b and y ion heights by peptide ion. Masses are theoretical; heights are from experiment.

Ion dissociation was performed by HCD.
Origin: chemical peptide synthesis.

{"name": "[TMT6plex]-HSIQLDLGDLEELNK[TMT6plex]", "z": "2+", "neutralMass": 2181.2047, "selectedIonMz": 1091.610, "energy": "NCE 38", "moz": [367.2291,376.2757,454.2611,490.3187,567.3452,603.4027,604.8273,695.4038,732.4453,808.4879,861.4879,923.5148,974.5720,1036.5989,1089.5989,1146.6204,1208.6472,1259.7045,1321.7313,1374.7314,1450.7739,1487.8154,1579.8165], "ab": [100.0,74.0,100.0,54.0,57.0,50.0,8.0,80.0,30.0,23.0,21.0,90.0,49.0,8.0,12.0,26.0,41.0,34.0,12.0,19.0,9.0,10.0,8.0], "annotation": ["b1","y1","b2","y2","b3","y3","b9^2+","b4","y4","b5","y5","b6","y6","b7","y7","y8","b9","y9","b10","y10","b11","y11","b12"]}

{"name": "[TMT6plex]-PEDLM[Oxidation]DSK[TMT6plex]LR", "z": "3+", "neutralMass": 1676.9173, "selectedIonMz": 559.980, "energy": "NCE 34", "moz": [175.1190,288.2030,323.2341,366.7501,424.2636,456.2656,554.3233,571.2925,611.8368,684.3766,695.8680,732.4929,752.4101,946.4389], "ab": [27.0,1.0,4.0,100.0,5.0,6.0,73.0,58.0,4.0,9.0,6.0,2.0,9.0,5.0], "annotation": ["y1","y2","y3^2+","y4^2+","y5^2+","b2","y7^2+","b3","y8^2+","b4","b8^2+","y4","b9^2+","b6"]}

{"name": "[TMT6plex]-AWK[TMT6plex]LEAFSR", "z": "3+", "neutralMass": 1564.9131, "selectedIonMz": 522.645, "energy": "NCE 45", "moz": [175.1190,262.1510,301.2073,409.2194,422.7759,479.3179,480.2565,487.2866,540.3242,543.8392,579.3578,609.2991,633.3638,696.4080,722.3832], "ab": [100.0,16.0,68.0,11.0,55.0,30.0,64.0,30.0,6.0,94.0,23.0,23.0,11.0,6.0,28.0], "annotation": ["y1","y2","b1","y3","b3^2+","b4^2+","y4","b2","y7^2+","b5^2+","b6^2+","y5","y8^2+","b8^2+","y6"]}

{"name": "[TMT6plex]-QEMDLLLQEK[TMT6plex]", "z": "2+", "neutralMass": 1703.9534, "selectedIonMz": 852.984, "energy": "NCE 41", "moz": [358.2288,376.2757,487.2714,505.3183,618.3119,633.3769,733.3388,746.4610,846.4229,859.5450,959.5070,972.6291,1072.5909,1087.6560,1200.6495,1218.6965,1347.7391], "ab": [30.0,27.0,31.0,15.0,9.0,15.0,100.0,14.0,42.0,6.0,24.0,5.0,8.0,2.0,3.0,2.0,1.0], "annotation": ["b1","y1","b2","y2","b3","y3","b4","y4","b5","y5","b6","y6","b7","y7","b8","y8","y9"]}

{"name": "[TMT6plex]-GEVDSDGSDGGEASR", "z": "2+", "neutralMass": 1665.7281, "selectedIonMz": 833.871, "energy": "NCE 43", "moz": [175.1190,262.1510,287.1917,333.1881,416.2343,462.2307,515.3027,576.2736,630.3297,717.3616,832.3886,835.3541,889.4100,950.3810,1037.4130,1091.4690,1205.5120], "ab": [37.0,8.0,17.0,25.0,44.0,4.0,16.0,100.0,48.0,8.0,28.0,50.0,7.0,4.0,21.0,14.0,4.0], "annotation": ["y1","y2","b1","y3","b2","y4","b3","y6","b4","b5","b6","y9","b7","y10","y11","b9","b11"]}

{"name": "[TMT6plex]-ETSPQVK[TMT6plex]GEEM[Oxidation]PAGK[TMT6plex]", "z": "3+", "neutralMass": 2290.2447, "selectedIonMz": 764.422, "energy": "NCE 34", "moz": [301.1972,359.2128,376.2757,433.2972,460.2605,504.3343,547.2925,601.3871,614.8687,643.3795,707.9008,710.8972,748.4225,760.4313,772.4221,845.9398,871.4723,872.9870,877.4651,916.5031,929.9847,1063.5292], "ab": [4.2,43.8,12.5,22.9,20.8,8.3,33.3,87.5,50.0,10.4,50.0,8.3,8.3,10.4,100.0,20.8,12.5,10.4,4.2,4.2,4.2,6.2], "annotation": ["y4^2+","b1","y1","y2","b2","y3","b3","y4","b7^2+","b8^2+","b9^2+","y9^2+","y5","y10^2+","b10^2+","b11^2+","b6","y12^2+","y6","y13^2+","b13^2+","y8"]}

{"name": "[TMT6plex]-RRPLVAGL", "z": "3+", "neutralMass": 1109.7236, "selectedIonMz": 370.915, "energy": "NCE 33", "moz": [132.1019,189.1234,271.6898,320.2162,376.7583,386.2713,426.2925,461.8110,490.3218,542.3724], "ab": [55.4,32.3,6.2,3.1,27.7,3.1,49.2,50.8,100.0,1.5], "annotation": ["y1","y2","b2^2+","b3^2+","b4^2+","b1","b5^2+","b6^2+","b7^2+","b2"]}